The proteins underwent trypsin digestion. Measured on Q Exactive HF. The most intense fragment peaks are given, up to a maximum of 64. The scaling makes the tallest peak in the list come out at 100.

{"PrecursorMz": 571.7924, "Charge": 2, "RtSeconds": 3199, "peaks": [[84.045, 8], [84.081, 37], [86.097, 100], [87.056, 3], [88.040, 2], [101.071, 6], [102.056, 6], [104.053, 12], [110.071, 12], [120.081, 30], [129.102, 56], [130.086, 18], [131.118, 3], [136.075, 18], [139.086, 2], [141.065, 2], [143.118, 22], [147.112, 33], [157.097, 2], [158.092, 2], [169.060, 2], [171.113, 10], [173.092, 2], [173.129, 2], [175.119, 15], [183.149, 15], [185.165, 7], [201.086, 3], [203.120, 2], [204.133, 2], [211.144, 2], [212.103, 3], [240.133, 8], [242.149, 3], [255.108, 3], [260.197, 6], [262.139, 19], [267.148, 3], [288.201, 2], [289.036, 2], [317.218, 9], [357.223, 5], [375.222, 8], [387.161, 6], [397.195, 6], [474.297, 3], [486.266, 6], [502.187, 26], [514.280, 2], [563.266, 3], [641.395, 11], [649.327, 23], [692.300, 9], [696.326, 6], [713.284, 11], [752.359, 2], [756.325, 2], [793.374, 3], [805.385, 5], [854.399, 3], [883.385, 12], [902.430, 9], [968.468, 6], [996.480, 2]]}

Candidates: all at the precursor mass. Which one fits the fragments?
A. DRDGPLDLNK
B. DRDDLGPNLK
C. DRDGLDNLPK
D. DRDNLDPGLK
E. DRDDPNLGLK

Answer E: DRDDPNLGLK.

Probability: 0.90
Other candidates: DRDDPNLGIK [0.05]
Matched peaks, assuming the first: Imm-K-NH3 = 84.08 | Imm-L/I = 86.10 | Imm-N = 87.06 | a1+ = 88.04 | y1-H2O+ = 129.10 | y1-NH3+ = 130.09 | y1+ = 147.11 | b2-NH3+ = 255.11 | y2+ = 260.20 | y3+ = 317.22 | b3+ = 387.16 | b4+ = 502.19 | y9++ = 514.28 | y6+ = 641.40 | b6+ = 713.28 | b8+ = 883.39 | b9+ = 996.48